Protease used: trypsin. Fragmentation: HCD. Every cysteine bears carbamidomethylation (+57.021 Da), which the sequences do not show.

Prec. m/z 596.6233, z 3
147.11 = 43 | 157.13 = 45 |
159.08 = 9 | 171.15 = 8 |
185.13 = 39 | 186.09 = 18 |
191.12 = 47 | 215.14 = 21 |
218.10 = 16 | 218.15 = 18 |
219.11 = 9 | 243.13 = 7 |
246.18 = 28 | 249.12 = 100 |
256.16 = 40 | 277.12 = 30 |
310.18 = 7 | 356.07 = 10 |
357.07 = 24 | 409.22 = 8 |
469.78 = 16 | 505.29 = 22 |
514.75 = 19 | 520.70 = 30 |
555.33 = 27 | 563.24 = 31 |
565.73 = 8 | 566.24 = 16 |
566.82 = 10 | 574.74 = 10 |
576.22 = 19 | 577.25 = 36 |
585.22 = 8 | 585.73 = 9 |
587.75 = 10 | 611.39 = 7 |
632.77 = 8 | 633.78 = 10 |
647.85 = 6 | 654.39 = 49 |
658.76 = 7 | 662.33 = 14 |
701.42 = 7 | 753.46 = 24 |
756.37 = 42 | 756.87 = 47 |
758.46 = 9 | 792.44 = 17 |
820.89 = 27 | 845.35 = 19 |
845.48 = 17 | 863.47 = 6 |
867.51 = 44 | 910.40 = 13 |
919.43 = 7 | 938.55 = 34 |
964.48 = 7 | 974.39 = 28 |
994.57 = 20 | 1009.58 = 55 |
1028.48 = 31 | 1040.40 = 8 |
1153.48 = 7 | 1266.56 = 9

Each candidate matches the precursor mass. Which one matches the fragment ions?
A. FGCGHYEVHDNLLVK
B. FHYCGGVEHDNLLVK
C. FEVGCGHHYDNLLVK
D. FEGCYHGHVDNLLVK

Option: D; peptide: FEGCYHGHVDNLLVK. Compare the matched b and y ions: 5 for A, 5 for B, 7 for C and 9 for D.

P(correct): 0.99
Assigned peaks: 147.11: y1, 246.18: y2, 249.12: a2, 277.12: b2, 647.85: y11++, 658.76: b11++, 701.42: y6, 756.37: y13++, 756.87: y13++ isotope, 820.89: y14++, 994.57: y9
Probably co-isolated: ALAANVVSHLAK (2+, m/z 597.35): 185.13: b2, 218.15: y2, 256.16: b3, 555.33: y5, 654.39: y6, 753.46: y7, 863.47: b9, 867.51: y8, 1009.58: y10